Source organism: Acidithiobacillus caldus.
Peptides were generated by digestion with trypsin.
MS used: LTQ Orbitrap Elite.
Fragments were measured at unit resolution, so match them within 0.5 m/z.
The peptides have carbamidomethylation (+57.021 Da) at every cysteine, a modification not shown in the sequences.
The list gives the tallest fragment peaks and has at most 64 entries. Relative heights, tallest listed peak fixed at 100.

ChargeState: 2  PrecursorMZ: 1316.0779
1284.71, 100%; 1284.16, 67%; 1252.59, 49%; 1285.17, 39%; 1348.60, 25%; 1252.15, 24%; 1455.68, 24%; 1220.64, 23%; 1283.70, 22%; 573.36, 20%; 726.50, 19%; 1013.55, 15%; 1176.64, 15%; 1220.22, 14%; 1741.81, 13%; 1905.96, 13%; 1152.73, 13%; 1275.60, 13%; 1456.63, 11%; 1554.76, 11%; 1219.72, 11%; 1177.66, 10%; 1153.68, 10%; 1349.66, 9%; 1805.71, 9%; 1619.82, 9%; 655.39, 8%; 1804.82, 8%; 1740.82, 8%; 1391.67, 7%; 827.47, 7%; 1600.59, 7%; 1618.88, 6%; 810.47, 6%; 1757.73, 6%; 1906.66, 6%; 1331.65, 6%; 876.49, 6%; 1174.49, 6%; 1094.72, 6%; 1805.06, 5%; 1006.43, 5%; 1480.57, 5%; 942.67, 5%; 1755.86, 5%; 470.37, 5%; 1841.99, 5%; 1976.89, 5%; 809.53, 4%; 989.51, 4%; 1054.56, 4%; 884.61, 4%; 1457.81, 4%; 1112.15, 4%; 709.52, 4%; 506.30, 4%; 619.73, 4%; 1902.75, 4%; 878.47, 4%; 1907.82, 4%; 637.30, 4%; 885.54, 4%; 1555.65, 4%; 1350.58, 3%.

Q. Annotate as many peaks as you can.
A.
b5+ 470.37
y5+ 573.36
b7-H2O+ 637.30
b7+ 655.39
b8-NH3+ 709.52
b8+ 726.50
b9-H2O+ 809.53
b9-NH3+ 810.47
b9+ 827.47
y8+ 876.49
b10+ 884.61
b11+ 1013.55
y10+ 1152.73
y10+ M+1 1153.68
b12+ 1176.64
b12+ M+1 1177.66
y23++ 1252.15
y11+ 1283.70
b14-NH3+ 1331.65
b14+ 1348.60
b14+ M+1 1349.66
y13+ 1455.68
y13+ M+1 1456.63
y14+ 1618.88
b17+ 1755.86
y16+ 1804.82
b18+ 1902.75
y17+ 1905.96
y18+ 1976.89

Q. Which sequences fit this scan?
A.
1. AGHGFNAATGEYGDMFEM[+15.9949]GVIDPTK	confident, 98%

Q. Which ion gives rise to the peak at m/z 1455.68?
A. The peak at m/z 1455.68 is assigned to y13+, which represents the last 13 residues (GDMFEMGVIDPTK), charge 1+.

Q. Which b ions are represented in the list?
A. b5, b7, b8, b9, b10, b11, b12, b14, b17 and b18.